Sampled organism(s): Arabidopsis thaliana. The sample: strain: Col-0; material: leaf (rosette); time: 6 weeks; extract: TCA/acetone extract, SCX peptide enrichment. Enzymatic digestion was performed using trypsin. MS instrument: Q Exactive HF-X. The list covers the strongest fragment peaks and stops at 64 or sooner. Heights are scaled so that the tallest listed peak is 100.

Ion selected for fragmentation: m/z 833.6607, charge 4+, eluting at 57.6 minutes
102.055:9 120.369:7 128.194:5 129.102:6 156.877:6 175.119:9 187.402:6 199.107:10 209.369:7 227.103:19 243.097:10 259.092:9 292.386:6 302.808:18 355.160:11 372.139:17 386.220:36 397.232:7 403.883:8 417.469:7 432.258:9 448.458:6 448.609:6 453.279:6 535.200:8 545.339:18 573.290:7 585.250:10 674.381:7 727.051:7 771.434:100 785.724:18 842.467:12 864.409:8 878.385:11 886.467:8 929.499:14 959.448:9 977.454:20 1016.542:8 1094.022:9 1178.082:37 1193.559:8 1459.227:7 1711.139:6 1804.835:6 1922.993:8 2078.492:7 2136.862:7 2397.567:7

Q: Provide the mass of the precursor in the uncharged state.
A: 3330.614 Da, found by subtracting 1.00728 from the m/z and multiplying the difference by 4.

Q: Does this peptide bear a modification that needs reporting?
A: Yes, it has acetylation on the N-terminus.

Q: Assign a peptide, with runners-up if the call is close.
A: [+42.0106]-AEEYKNTVPEQETPKVATEESSAPEIKER [very strong, 99%]

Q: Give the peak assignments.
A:
102.055	imm E
175.119	y1
199.107	int TP
227.103	int PE
243.097	b2
259.092	int EE
355.160	int PEQ
372.139	b3
386.220	y6²⁺
432.258	y3
535.200	b4
545.339	y4
573.290	y10²⁺
585.250	int PEQET
674.381	y5
771.434	y6
785.724	y21³⁺
842.467	y7
878.385	b7
929.499	y8
959.448	b8-H2O
977.454	b8
1016.542	y9
1094.022	b19²⁺
1178.082	y21²⁺

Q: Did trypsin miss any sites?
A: 3 skipped, after K5, K15 and K27.

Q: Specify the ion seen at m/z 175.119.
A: m/z 175.119 = y1; the last residue (R), charge 1+.

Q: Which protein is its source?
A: Dehydrin ERD10 (ERD10, P42759), residues 2 to 30.

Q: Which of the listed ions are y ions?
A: y1, y3, y4, y5, y6, y7, y8, y9, y10 and y21.